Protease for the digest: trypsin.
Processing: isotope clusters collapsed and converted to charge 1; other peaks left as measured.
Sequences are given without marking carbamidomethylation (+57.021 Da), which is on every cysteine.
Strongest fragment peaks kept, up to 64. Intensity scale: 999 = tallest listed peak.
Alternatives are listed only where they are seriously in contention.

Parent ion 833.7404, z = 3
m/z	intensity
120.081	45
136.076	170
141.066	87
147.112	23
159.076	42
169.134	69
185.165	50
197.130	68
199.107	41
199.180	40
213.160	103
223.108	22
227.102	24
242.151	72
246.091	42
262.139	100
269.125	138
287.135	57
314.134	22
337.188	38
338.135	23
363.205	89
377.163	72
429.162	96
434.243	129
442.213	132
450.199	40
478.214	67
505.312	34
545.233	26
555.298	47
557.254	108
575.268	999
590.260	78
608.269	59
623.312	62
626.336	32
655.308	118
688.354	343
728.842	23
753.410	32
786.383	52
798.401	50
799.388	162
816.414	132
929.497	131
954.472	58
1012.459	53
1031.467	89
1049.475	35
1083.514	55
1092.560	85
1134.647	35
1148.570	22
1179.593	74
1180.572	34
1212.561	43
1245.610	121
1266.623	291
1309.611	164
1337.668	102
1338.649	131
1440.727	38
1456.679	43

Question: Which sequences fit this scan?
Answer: GTQYGTPVMNIASSYLQLPTDDK - 99%

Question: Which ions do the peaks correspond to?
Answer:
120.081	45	n/a
136.076	170	imm. Y
141.066	87	b2-H2O
147.112	23	y1
159.076	42	b2
169.134	69	internal-PV-CO
185.165	50	n/a
197.130	68	internal-PV
199.107	41	internal-TP
199.180	40	n/a
213.160	103	n/a
223.108	22	n/a
227.102	24	n/a
242.151	72	internal-LQ
246.091	42	internal-MN
262.139	100	y2
269.125	138	b3-H2O
287.135	57	b3
314.134	22	internal-PTD
337.188	38	n/a
338.135	23	internal-SSY
363.205	89	n/a
377.163	72	y3
429.162	96	internal-PTDD
434.243	129	n/a
442.213	132	internal-PVMN
450.199	40	b4
478.214	67	y4
505.312	34	n/a
545.233	26	n/a
555.298	47	internal-PVMNI
557.254	108	y5-H2O
575.268	999	y5
590.260	78	b6-H2O
608.269	59	b6
623.312	62	n/a
626.336	32	internal-PVMNIA
655.308	118	n/a
688.354	343	y6
728.842	23	n/a
753.410	32	n/a
786.383	52	b8-H2O
798.401	50	y7-H2O
799.388	162	y7-NH3
816.414	132	y7
929.497	131	y8
954.472	58	n/a
1012.459	53	n/a
1031.467	89	b10-H2O
1049.475	35	b10
1083.514	55	n/a
1092.560	85	y9
1134.647	35	n/a
1148.570	22	n/a
1179.593	74	y10
1180.572	34	n/a
1212.561	43	n/a
1245.610	121	n/a
1266.623	291	y11
1309.611	164	n/a
1337.668	102	y12
1338.649	131	n/a
1440.727	38	n/a
1456.679	43	n/a

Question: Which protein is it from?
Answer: Zinc finger CCHC domain-containing protein 8 homolog (LOC113491755, A0A7E5V8V2, Trichoplusia ni), residues 662 to 684.

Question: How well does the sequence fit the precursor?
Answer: The expected m/z is 833.7406, making the error -0.2 ppm.